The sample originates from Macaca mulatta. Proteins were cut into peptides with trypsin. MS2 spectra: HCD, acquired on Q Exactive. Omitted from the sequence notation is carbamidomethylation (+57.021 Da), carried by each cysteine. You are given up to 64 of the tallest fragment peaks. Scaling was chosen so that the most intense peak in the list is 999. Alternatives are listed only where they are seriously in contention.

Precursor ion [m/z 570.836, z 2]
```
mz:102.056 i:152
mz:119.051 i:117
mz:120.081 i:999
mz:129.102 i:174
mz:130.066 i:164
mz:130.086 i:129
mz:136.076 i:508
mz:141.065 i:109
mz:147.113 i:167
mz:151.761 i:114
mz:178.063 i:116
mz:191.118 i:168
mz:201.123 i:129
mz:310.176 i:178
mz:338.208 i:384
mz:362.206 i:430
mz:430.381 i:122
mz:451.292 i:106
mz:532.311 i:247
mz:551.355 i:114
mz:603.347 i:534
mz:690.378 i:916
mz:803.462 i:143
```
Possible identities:
1) (-17.03)-QLLLSAAVSAGK	almost certain
Explained intensity: 54% | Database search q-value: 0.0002
What each peak is:
- y8, 690.38
- y7, 603.35
- y4, 362.21
- b3, 338.21
- y6, 532.31
- y1-18, 129.10
- y1, 147.11
- y9, 803.46
- y1-17, 130.09
- internal-LS, 201.12
- b4, 451.29